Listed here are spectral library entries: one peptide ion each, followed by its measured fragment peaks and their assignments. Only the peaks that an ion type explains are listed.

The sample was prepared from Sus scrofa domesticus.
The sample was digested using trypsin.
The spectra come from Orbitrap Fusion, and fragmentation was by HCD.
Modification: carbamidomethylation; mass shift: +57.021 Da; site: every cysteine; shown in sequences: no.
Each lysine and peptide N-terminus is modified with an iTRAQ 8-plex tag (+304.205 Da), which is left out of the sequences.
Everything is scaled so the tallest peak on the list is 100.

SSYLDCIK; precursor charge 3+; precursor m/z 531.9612
133.0431 21 immonium C(cam)
136.0759 41 immonium Y
248.0704 2 internal DC-CO
276.0651 8 internal DC
305.2081 10 intact tag
389.1493 2 internal LDC
392.2395 19 b1
451.3148 100 y1
461.2605 28 b2-H2O
479.2724 36 b2
564.3983 22 y2
614.3403 24 a3
624.3250 24 b3-H2O
642.3360 59 b3
724.4285 8 y3
727.4265 4 a4
755.4206 16 b4
839.4562 7 y4
852.4336 2 b5-H2O
870.4464 28 b5
1002.4808 4 a6
1030.4780 5 b6
Reliability: 99%

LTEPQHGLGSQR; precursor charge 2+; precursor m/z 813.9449
110.0713 19 immonium H
175.1193 35 y1
390.2997 12 a1
418.2901 70 b1
447.2312 9 y4
519.3377 11 b2
617.3362 33 y6
630.3738 12 b3-H2O
648.3831 24 b3
754.3985 19 y7
804.9536 15 p-H2O++
805.4370 16 p-NH3++
962.4902 18 y9-NH3
979.5073 100 y9
1108.5466 22 y10
1209.5978 59 y11
1220.6753 16 b9-NH3
1307.6907 10 b10-NH3
Reliability: 99%

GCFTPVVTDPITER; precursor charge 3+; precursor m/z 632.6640
133.0434 4 immonium C(cam)
158.0929 3 y1-NH3
169.1338 24 internal PV-CO
175.1193 22 y1
183.1492 8 internal PI-CO
197.1289 16 internal PV
211.1448 5 internal PI
296.1980 3 internal PVV
308.1759 4 y5++
362.2289 20 b1
388.1842 5 y3-NH3
405.2105 6 y3
494.2647 12 a2
518.2949 4 y4
522.2605 34 b2
598.3225 7 y5-NH3
615.3469 100 y5
641.3331 13 a3
669.3291 17 b3
730.3749 5 y6
752.3657 16 b4-H2O
770.3677 16 b4
831.4213 11 y7
930.4932 14 y8
938.5063 3 a6
966.4990 7 b6
1029.5614 7 y9
1126.6108 10 y10
Reliability: 99%

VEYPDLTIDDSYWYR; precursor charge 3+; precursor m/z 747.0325
136.0759 100 immonium Y
159.0908 29 immonium W
175.1192 41 y1
187.1441 28 internal LT-CO
213.0872 44 internal PD
215.1394 14 internal LT
321.1569 15 y2-NH3
338.1812 13 y2
404.2767 64 b1
505.3281 12 a2
533.3201 98 b2
668.3909 24 a3
696.3837 72 b3
774.3563 54 y5
889.3846 33 y6
908.4630 57 b5
1004.4097 57 y7
1021.5472 11 b6
1104.5770 13 b7-H2O
1117.4989 20 y8
1218.5402 10 y9
1219.5439 12 y9 iso1
Reliability: 99%

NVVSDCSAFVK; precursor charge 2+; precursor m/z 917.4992
391.2560 6 a1
419.2510 100 b1
451.3136 65 y1
490.3250 33 a2
518.3196 68 b2
550.3856 15 y2
589.3923 7 a3
617.3879 43 b3
697.4524 13 y3
704.4272 10 b4
768.4940 7 y4
819.4481 30 b5
979.4748 8 b6
1015.5557 10 y6
1048.4954 7 b7-H2O
1066.5092 11 b7
1119.5341 10 b8-H2O
1137.5532 21 b8
1217.6080 11 y8
1284.6212 15 b9
1316.6899 7 y9
1383.6901 8 b10
Reliability: 99%